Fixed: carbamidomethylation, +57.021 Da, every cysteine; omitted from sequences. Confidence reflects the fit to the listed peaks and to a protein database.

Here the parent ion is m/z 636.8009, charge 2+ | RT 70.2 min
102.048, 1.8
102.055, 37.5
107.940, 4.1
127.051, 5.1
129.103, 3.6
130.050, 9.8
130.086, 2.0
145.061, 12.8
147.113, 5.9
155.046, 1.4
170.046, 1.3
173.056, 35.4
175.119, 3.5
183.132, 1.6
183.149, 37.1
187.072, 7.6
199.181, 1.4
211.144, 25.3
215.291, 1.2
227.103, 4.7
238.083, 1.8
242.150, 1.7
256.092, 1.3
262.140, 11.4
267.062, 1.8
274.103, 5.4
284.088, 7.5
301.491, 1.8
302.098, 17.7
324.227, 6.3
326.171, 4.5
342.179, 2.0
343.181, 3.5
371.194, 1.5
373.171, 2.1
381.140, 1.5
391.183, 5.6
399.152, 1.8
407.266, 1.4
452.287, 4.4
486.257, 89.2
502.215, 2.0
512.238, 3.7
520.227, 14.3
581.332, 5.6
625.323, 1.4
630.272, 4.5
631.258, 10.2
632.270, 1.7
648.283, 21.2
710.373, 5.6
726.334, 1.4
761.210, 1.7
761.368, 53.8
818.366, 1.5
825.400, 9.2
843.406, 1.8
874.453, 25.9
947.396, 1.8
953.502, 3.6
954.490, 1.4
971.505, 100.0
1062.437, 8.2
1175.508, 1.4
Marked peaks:
y1+: 147.113
y2+: 262.140
y3+: 391.183
y4+: 520.227
y5+: 648.283
y6+: 761.368
y7+: 874.453
y8+: 971.505
y8++: 486.257
b2+: 173.056
b3+: 302.098
b4+: 399.152
b5+: 512.238
b6+: 625.323
y1-H2O+: 129.103
y1-NH3+: 130.086
y3-H2O+: 373.171
y4-H2O+: 502.215
y5-H2O+: 630.272
y5-NH3+: 631.258
y8-H2O+: 953.502
b2-H2O+: 155.046
b3-H2O+: 284.088
b4-H2O+: 381.140
a2+: 145.061
a3+: 274.103
internal PL-CO: 183.149
internal GE: 187.072
internal PL: 211.144
internal EP: 227.103
internal LQ: 242.150
internal PLL: 324.227
internal LQE: 371.194
internal PLLQ: 452.287
internal PLLQE: 581.332
internal PLLQEE: 710.373
imm E: 102.055
Peptide call: N(deam)GEPLLQEEDK (prob. 99%)
Chemical formula: C53H85N13O23
Calculated mass: 1271.5881 Da
Share of listed intensity explained: 88%
Bonds covered: 9 of 10
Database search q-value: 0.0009
Neutral mass: 1271.587 Da
Order not shown by the fragments: N1-G2

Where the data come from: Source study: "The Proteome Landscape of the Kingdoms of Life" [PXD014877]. The sample: organism: Gallus gallus; fraction: high-pH fraction 7. The proteins underwent trypsin digestion. MS/MS on Q Exactive, fragmentation by HCD.